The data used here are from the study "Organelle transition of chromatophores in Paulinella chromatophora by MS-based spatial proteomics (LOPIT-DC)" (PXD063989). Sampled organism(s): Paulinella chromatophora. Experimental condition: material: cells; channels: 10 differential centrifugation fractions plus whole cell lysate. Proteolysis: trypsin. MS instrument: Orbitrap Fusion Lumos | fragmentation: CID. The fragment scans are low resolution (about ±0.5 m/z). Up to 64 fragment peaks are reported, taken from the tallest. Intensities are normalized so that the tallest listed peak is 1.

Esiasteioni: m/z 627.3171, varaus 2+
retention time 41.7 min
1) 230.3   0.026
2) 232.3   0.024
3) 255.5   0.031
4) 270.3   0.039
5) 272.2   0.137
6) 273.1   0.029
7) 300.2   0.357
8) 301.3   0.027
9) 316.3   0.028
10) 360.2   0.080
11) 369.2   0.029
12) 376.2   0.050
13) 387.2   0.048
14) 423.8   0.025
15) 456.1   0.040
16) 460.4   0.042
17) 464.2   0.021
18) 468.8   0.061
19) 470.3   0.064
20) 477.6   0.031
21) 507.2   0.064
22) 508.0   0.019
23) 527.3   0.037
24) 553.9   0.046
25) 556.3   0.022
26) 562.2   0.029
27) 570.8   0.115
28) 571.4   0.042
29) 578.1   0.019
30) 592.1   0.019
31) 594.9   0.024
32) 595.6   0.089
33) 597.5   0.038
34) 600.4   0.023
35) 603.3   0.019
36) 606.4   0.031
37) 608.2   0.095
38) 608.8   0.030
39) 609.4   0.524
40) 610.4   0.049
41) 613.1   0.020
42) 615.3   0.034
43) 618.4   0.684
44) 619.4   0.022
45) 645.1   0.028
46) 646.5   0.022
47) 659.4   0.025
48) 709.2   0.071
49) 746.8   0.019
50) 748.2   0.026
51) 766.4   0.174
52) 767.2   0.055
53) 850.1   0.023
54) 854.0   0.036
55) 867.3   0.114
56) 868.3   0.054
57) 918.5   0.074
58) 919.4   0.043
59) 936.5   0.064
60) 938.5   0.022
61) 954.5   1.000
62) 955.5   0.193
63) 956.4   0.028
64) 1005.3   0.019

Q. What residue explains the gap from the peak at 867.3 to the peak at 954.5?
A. The residue mass of serine (S) is 87.0, which matches the gap of 87.2.

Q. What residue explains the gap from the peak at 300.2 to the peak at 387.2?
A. Measured gap 87.0 versus residue mass 87.0: a match to serine (S).

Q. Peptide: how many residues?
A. A total of 11 residues.

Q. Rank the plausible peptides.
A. LWSTGTTFQGR
Conf.: secure

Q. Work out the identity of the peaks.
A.
- y2, 232.3
- a2, 272.2
- b2, 300.2
- y3, 360.2
- b3-H2O, 369.2
- b3, 387.2
- b4-H2O, 470.3
- y4, 507.2
- y4 isotope, 508.0
- b5-H2O, 527.3
- y10^2+, 570.8
- y5, 608.2
- parent-H2O^2+, 618.4
- y6, 709.2
- y7, 766.4
- y7 isotope, 767.2
- y8, 867.3
- y8 isotope, 868.3
- y9-H2O, 936.5
- y9, 954.5
- y9 isotope, 955.5

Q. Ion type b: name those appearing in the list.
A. b2 and b3.

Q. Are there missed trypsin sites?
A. No, none.

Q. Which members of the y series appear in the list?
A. y2, y3, y4, y5, y6, y7, y8, y9 and y10.

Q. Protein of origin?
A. histidine--tRNA ligase (hisS, B1X3U7), residues 97 to 107.